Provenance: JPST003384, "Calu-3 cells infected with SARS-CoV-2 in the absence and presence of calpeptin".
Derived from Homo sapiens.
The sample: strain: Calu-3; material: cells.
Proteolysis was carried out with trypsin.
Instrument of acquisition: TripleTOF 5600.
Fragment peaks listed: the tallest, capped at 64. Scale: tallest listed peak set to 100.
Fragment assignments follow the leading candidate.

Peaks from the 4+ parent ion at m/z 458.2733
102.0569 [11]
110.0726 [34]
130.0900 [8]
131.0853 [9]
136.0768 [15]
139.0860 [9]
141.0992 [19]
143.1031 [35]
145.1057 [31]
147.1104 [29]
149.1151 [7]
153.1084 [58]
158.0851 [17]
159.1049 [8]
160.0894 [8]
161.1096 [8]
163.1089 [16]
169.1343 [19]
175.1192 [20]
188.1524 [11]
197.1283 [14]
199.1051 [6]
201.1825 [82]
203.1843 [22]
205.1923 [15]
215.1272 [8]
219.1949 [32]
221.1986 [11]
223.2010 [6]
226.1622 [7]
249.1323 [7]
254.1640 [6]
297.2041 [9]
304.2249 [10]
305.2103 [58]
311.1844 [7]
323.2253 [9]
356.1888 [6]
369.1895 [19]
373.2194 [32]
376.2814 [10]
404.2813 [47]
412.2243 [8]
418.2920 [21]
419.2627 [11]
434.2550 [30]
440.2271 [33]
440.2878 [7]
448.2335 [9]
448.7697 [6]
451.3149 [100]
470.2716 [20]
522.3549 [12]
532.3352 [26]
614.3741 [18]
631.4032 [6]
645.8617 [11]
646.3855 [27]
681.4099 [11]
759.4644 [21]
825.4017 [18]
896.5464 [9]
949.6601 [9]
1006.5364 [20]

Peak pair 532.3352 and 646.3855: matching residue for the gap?
The separation is 114.0503, consistent with asparagine (N) at residue mass 114.0429.

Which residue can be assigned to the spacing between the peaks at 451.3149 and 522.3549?
Observed difference: 71.0400. Matching residue: alanine (A). Residue mass: 71.0371.

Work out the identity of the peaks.
* 451.3149 = y1
* 226.1622 = y1++
* 522.3549 = y2
* 404.2813 = b1
* 532.3352 = b2
* 646.3855 = b3
* 759.4644 = b4
* 448.7697 = b5++
* 645.8617 = b9-H2O++
* 376.2814 = a1
* 110.0726 = imm H
* 305.2103 = intact tag

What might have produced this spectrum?
[iTRAQ8plex]-VQNIHPVESAK[iTRAQ8plex] (99%)

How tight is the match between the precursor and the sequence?
Expected m/z 458.2728; deviation +1.1 ppm.

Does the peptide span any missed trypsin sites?
No missed cleavages.

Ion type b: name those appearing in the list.
b1, b2, b3, b4 and b5.